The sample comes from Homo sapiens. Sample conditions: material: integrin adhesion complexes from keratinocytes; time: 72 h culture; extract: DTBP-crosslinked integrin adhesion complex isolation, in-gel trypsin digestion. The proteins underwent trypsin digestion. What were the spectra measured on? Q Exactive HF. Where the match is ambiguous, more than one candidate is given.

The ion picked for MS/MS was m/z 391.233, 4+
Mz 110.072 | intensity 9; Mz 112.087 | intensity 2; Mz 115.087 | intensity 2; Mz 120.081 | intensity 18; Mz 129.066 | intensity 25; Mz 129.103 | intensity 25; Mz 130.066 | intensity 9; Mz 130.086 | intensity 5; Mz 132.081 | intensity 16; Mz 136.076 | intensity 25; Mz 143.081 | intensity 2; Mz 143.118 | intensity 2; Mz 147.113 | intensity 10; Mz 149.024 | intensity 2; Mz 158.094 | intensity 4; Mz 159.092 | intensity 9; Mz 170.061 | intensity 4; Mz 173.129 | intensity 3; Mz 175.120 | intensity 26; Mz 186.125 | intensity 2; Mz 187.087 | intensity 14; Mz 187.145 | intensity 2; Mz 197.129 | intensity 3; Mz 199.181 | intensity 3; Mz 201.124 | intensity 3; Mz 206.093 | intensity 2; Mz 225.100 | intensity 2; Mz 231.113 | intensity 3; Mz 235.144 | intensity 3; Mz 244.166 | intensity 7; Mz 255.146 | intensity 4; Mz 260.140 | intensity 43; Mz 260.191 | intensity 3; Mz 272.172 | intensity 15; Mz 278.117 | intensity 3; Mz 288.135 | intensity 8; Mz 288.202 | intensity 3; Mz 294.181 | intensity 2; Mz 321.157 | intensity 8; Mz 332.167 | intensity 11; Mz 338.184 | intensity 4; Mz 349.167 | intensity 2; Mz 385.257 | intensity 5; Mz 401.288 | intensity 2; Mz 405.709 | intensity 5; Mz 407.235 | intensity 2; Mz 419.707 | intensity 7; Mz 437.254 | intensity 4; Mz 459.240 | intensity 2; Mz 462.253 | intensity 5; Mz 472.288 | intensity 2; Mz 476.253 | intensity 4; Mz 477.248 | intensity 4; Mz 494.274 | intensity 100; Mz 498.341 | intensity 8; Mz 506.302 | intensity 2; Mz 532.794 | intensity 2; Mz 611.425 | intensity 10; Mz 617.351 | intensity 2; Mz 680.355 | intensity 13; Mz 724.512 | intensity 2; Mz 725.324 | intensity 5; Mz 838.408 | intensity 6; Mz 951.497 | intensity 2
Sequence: ISKEQDHIIIIPR, 99%
Modified residues: none
Molecular formula: C70H120N20O20
Intensity explained: 21%
Cleavages seen: 8 of 12
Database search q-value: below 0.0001
From protein: Gamma-adducin (ADD3, Q9UEY8)
Location: 165-177
Organism: Homo sapiens
Measured neutral mass: 1560.903 Da
Order taken from the database: I1-S2, E4-H7
Explained peaks:
* 110.07 = imm(H)
* 112.09 = imm(R-NH3)
* 158.09 = y1-NH3
* 173.13 = a2
* 175.12 = y1
* 201.12 = b2
* 255.15 = y2-NH3
* 272.17 = y2
* 385.26 = y3
* 419.71 = b7^2+
* 476.25 = b8^2+
* 498.34 = y4
* 532.79 = b9^2+
* 611.43 = y5
* 617.35 = y10^2+
* 724.51 = y6
* 838.41 = b7
* 951.50 = b8